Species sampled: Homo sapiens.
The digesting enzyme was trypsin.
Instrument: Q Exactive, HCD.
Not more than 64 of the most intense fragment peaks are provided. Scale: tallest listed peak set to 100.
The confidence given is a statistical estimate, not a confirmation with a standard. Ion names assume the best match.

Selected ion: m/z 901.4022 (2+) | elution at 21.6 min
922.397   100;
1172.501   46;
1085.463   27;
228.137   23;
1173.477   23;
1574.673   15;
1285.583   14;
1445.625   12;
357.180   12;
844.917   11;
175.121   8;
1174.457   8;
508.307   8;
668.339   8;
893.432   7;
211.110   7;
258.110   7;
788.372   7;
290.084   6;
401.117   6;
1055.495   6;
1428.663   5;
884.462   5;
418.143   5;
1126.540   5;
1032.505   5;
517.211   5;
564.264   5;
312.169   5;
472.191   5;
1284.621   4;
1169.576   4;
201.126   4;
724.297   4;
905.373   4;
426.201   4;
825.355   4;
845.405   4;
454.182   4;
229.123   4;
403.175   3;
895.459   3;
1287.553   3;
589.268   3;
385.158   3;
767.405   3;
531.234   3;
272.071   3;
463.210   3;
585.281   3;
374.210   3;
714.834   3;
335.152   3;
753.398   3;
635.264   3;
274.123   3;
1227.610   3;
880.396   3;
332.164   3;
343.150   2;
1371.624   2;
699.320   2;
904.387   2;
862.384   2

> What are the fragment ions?
mz,ion
175.121,y1
335.152,y2
463.210,y3
564.264,y4
724.297,y5
825.355,y6
922.397,y7
1085.463,y8
1172.501,y9
1285.583,y10
1445.625,y11
1574.673,y12
228.137,b2
357.180,b3
517.211,b4
880.396,b7
904.387,y7-H2O
905.373,y7-NH3
211.110,b2-NH3
699.320,b6-H2O
862.384,b7-H2O
201.126,LS internal
258.110,QE internal
272.071,EC(cam)-H2O internal
274.123,C(cam)L internal
290.084,EC(cam) internal
418.143,QEC(cam) internal

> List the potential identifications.
1. VQEC(cam)LSYPTC(cam)TQC(cam)R	very strong, 99%

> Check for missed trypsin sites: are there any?
It has none.

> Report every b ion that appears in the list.
b2, b3, b4 and b7.

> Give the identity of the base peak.
What appears at m/z 922.397 is y7, namely the last 7 residues (PTCTQCR), charge 1+.